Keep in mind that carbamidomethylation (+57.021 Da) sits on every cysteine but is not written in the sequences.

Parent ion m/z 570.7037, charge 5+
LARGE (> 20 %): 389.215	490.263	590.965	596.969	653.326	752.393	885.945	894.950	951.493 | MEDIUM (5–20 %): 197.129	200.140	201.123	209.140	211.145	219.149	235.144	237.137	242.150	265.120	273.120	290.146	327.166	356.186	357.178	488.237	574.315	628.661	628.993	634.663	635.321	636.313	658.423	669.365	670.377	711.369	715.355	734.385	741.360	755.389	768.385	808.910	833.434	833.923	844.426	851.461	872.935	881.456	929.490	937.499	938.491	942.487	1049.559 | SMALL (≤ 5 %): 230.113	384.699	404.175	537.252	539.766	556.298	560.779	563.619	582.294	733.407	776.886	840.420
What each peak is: 290.15: y2 +DR | 389.22: y3 +V | 490.26: y4 +T | 653.33: y5 +Y | 327.17: y5^2 | 752.39: y6 +V | 851.46: y7 +V | 237.14: b2 +HV | 574.32: b5 +HSL | 711.37: b6 +H | 356.19: b6^2 | 768.39: b7 +G | 384.70: b7^2 | 539.77: b9^2 +YF | 808.91: b14^2 | 844.43: b15^2 +A | 894.95: b16^2 +T | 596.97: b16^3 | 951.49: b17^2 +L | 634.66: b17^3 | 1049.56: b19^2 +PV | 273.12: y2-NH3 | 635.32: y5-H2O | 734.39: y6-H2O | 556.30: b5-H2O | 885.95: b16-H2O^2 | 942.49: b17-H2O^2 | 209.14: a2 | 197.13: internal PV | 201.12: internal SL | 211.15: internal LP | 265.12: internal YT
Matches:
* HVHSLHGYFLRPGDATLPVVYTVDR (0.99)
Modified residues: none | Theoretical neutral mass: 2848.4773 Da | Backbone bonds with an ion: 15 of 24 | Source protein: Acyl-CoA thioesterase 2 (tesB, Q1D5R3) | Location: 56-80 | Species: Myxococcus xanthus | Neutral mass: 2848.482 Da | Residues the ladder does not order: H1-V2, H3-L5, Y8-F9, L10-D14, D24-R25

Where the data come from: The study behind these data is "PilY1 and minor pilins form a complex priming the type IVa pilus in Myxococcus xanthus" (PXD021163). This one is from Myxococcus xanthus DK 1622. Sample conditions: strain: DK1622 derivative. The proteins had been digested by trypsin. What were the spectra measured on? Q Exactive.